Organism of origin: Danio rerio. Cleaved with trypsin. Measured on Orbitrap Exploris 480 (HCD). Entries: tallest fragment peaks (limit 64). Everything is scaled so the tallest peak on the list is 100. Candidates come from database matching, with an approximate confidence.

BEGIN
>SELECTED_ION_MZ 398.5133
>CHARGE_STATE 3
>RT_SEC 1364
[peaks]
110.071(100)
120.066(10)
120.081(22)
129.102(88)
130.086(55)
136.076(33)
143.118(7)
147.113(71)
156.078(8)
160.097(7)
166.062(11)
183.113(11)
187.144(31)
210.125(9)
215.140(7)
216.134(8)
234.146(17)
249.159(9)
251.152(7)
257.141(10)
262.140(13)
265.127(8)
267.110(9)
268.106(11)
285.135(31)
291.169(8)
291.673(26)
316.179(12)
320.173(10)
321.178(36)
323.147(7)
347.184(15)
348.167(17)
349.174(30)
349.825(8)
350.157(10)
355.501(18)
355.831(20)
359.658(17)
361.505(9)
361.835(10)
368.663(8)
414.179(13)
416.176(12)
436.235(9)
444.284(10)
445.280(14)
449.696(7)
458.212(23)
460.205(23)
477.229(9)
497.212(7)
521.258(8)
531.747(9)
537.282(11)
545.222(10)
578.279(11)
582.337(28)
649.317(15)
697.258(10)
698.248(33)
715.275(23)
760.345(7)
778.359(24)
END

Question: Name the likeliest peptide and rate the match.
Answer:
1. MFHEATQSDK | 99%

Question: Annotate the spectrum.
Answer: 110.071 Imm-H, 120.081 Imm-F, 129.102 y1-H2O, 130.086 y1-NH3, 147.113 y1, 262.140 y2, 349.174 y3, 414.179 b7-H2O++, 416.176 b3, 449.696 y8-NH3++, 458.212 y8++, 460.205 y4-NH3, 477.229 y4, 531.747 y9++, 545.222 b4, 578.279 y5, 649.317 y6, 760.345 y7-H2O, 778.359 y7

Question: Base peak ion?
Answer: At m/z 110.071 the ion is Imm-H, which denotes the immonium ion of histidine.

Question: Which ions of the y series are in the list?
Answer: y1, y2, y3, y4, y5, y6, y7, y8 and y9.

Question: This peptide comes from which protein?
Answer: C-1-tetrahydrofolate synthase, cytoplasmic (mthfd1b, Q7ZVV5), residues 463 to 472.